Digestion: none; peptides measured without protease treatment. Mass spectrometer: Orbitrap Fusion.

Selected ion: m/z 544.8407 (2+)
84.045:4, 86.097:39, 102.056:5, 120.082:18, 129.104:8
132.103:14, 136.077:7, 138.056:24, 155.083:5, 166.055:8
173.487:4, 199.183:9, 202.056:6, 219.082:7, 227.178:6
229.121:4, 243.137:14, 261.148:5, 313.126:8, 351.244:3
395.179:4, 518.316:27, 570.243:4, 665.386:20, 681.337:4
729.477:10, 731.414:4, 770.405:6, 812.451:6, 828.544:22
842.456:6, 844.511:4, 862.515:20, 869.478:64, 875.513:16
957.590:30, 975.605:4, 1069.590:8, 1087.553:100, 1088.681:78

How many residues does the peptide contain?
9 amino acid residues.

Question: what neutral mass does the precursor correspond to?
The neutral mass is 1087.667 Da, from (m/z − 1.00728) × 2.

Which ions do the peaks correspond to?
* 132.103 = y1
* 261.148 = y2
* 862.515 = y7
* 975.605 = y8
* 227.178 = b2
* 729.477 = b6
* 828.544 = b7
* 957.590 = b8
* 243.137 = y2-H2O
* 731.414 = y6-H2O
* 844.511 = y7-H2O
* 199.183 = a2
* 1088.681 = prec
* 84.045 = Imm-E-H2O
* 86.097 = Imm-L/I
* 102.056 = Imm-E
* 120.082 = Imm-F

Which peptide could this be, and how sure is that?
ILLKNFVEL, 0.99